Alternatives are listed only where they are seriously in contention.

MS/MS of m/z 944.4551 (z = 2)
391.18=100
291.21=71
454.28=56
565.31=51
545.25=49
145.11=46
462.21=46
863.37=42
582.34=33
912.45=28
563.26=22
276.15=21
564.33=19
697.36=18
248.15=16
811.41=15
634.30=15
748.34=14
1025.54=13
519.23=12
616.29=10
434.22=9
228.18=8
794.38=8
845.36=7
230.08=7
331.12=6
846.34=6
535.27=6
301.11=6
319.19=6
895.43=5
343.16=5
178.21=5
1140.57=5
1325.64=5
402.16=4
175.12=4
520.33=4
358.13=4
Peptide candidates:
1) (+144.10)-MDATANDITNDQYK(+144.10) 0.99
Modifications: an iTRAQ 4-plex tag on the N-terminus and an iTRAQ 4-plex tag on K14; Formula: C73[13C]6H126N20[15N]2O29S; Monoisotopic mass: 1886.8924 Da; Precursor error: +1.7 ppm; Matched intensity: 95%; Bonds covered: 13 of 13; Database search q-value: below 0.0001; Protein: Protein disulfide-isomerase A4 (Pdia4, P08003); Organism: Mus musculus; Precursor neutral mass: 1886.896 Da; Residues the ladder does not order: none
Peak identities: tag ion at 145.11, internal-ND at 230.08, a1 at 248.15, b1 at 276.15, y1 at 291.21, internal-AND at 301.11, internal-TND at 331.12, internal-NDI at 343.16, internal-NDQ at 358.13, b2 at 391.18, internal-TAND at 402.16, a3 at 434.22, y2 at 454.28, b3 at 462.21, a4 at 535.27, b4-H2O at 545.25, b4 at 563.26, y3-H2O at 564.33, y3-NH3 at 565.31, y3 at 582.34, b5-H2O at 616.29, b5 at 634.30, y4 at 697.36, b6 at 748.34, y5-NH3 at 794.38, y5 at 811.41, b7-H2O at 845.36, b7-NH3 at 846.34, b7 at 863.37, y6-NH3 at 895.43, y6 at 912.45, y7 at 1025.54, y8 at 1140.57, y10 at 1325.64

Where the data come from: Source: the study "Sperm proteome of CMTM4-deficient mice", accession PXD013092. The specimen is from Mus musculus. Sample conditions: material: sperm; itraq mix: Cmtm4 knockout and wild type. Proteins were proteolysed with trypsin. The mass spectrometer used for acquisition was Q Exactive.